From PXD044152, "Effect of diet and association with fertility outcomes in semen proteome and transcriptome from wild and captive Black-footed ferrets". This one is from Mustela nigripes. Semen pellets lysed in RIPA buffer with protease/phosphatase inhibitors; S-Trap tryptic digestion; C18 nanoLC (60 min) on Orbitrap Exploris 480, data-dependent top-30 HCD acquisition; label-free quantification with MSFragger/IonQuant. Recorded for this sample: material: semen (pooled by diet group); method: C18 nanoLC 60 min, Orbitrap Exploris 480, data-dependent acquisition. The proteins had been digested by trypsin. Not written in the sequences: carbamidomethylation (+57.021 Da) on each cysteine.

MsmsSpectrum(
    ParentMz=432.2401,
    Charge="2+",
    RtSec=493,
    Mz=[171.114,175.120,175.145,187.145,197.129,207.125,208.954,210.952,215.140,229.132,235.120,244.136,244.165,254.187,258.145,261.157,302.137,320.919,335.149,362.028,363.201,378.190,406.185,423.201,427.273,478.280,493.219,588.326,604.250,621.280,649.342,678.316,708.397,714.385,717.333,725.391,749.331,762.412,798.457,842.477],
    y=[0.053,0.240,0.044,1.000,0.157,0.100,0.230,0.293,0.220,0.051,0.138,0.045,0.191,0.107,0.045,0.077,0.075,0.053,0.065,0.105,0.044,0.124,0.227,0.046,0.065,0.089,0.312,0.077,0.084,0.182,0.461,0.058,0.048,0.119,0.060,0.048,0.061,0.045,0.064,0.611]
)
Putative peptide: TLGNPHPK (prob. 95%)
Molecular formula: C38H62N12O11 | Explained intensity: 39% | Backbone bonds with an ion: 4 of 7 | Observed mass: 862.466 Da
Assignments: a2 187.15, y6 649.34, int(GNPH) 406.19, b2 215.14, y2 244.17, b2-H2O 197.13, y4 478.28, y7 762.41